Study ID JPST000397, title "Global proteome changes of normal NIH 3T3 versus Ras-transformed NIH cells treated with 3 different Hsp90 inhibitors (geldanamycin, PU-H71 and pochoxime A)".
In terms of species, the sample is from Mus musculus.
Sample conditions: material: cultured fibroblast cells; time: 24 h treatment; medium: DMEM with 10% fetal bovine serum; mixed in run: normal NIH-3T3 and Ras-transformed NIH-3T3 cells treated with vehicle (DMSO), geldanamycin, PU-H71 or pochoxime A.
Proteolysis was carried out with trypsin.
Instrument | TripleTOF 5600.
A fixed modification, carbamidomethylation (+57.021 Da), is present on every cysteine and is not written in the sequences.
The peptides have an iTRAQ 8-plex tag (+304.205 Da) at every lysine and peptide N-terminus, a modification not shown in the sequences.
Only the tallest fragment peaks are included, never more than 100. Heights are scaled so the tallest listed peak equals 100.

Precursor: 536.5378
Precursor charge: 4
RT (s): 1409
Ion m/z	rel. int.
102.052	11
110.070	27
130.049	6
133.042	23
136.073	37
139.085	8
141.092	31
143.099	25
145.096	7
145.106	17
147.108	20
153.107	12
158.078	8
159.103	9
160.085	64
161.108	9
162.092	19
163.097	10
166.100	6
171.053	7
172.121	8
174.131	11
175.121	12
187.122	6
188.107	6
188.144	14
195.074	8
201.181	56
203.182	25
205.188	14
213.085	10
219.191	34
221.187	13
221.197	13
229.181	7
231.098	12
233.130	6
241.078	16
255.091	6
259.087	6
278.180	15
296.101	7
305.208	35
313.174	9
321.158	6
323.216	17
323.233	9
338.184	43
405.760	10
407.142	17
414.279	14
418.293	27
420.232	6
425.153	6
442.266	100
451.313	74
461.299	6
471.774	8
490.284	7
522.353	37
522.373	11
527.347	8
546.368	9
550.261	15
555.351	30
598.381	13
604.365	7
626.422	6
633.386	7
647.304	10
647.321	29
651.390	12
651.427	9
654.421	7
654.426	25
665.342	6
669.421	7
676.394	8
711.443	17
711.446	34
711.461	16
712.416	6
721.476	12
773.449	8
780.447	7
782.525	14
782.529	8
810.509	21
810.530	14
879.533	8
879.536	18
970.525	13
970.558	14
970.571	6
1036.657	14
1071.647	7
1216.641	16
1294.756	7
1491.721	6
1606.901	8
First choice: HLVGVCYTEEEAK
Reliability: 99%
PTMs: only the fixed ones
Calculated mass: 2142.1241 Da
Precursor error: -0.9 ppm
Matched intensity: 32%
Bond coverage: 10 of 12
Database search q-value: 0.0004
Precursor neutral mass: 2142.122 Da
Fragment assignments: 110.070: imm. H, 133.042: imm. C(cam), 136.073: imm. Y, 278.180: b2^2, 405.760: b5^2, 414.279: a1, 442.266: b1, 451.313: y1, 522.353: y2, 555.351: b2, 626.422: a3, 633.386: y3-H2O, 651.390: y3, 654.426: b3, 711.446: b4, 780.447: y4, 810.509: b5, 970.558: b6, 1216.641: b8-H2O